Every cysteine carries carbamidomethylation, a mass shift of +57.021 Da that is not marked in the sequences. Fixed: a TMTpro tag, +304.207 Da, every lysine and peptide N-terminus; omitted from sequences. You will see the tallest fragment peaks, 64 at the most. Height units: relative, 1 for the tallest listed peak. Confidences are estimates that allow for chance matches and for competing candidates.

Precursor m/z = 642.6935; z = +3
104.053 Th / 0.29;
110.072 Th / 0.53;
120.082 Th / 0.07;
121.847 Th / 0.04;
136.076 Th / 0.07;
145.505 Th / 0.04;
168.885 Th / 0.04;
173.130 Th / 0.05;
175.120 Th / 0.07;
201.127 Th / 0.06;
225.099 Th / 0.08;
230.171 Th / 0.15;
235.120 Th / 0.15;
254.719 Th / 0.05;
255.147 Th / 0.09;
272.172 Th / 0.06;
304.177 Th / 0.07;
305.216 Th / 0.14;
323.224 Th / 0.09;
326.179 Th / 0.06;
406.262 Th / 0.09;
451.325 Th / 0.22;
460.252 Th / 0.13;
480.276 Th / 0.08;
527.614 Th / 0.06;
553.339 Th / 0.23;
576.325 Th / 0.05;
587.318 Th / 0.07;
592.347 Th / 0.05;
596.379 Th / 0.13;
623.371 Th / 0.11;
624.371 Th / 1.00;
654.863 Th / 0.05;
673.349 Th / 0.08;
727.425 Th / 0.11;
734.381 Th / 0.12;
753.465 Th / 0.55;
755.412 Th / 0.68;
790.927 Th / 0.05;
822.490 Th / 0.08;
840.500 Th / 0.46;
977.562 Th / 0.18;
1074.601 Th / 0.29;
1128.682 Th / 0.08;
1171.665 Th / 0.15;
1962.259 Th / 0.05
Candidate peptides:
  TFAMPPHSPSLIAPR	99%
PTMs: only the fixed ones
Formula: C82[13C]7H141N21[15N]2O22S
Theoretical neutral mass: 1925.0518 Da
Share of listed intensity explained: 74%
Cleavages seen: 10 of 14
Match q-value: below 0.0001
Source protein: Intercellular adhesion molecule 5 (Icam5, Q60625)
Position in protein: 223-237
Taxon: Mus musculus
Order taken from the database: P9-A13
Assignments: y1 175.120, y2 272.172, y7 753.465, y8 840.500, y9 977.562, y10 1074.601, y11 1171.665, b1 406.262, b2 553.339, b3 624.371, b4 755.412, y2-NH3 255.147, y3-NH3 326.179, y8-H2O 822.490, y9-H2O++ 480.276, a3 596.379, internal HS 225.099, internal PH 235.120, Imm-M 104.053, Imm-H 110.072, Imm-F 120.082, intact tag 305.216

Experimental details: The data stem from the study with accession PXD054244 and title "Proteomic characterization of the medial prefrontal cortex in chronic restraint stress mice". Taxonomy: Mus musculus. Experimental condition: material: medial prefrontal cortex. The sample was digested using trypsin. The peptides were measured on Orbitrap Fusion Lumos.